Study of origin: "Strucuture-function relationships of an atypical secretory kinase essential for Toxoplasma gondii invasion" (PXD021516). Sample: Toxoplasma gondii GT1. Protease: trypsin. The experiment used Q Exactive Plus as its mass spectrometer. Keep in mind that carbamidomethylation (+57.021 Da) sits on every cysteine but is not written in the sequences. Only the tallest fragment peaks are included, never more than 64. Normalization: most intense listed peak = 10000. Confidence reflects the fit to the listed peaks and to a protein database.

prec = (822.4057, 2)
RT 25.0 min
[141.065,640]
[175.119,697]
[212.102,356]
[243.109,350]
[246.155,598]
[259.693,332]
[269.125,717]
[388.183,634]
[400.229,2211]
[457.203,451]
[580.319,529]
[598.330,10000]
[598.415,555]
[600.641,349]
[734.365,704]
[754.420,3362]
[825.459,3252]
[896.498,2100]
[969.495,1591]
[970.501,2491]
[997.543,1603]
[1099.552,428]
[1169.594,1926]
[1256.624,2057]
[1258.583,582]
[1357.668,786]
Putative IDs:
1) GTQTSGDTAAGVPTPGAR (99%)
Mods: none; Chemical formula: C66H110N22O27; Theoretical neutral mass: 1642.7911 Da; Intensity explained: 82%; Cleavages seen: 11 of 17; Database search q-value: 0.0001; Protein: mannose-6-phosphate isomerase (TGGT1_260140, S7UYK9); Position in protein: 424-441; Precursor neutral mass: 1642.797 Da; Order not fixed by the main ion series: G1-Q3, G6-D7, G11-V12, P13-T14, P15-G16
Annotation: b2-18 at 141.065, y1 at 175.119, y2 at 246.155, b3-18 at 269.125, b4 at 388.183, y4 at 400.229, b5-18 at 457.203, y6-18 at 580.319, y6 at 598.330, y16-18^2+ at 734.365, y8 at 754.420, y9 at 825.459, y10 at 896.498, y11 at 997.543, y13 at 1169.594, y14 at 1256.624, y15 at 1357.668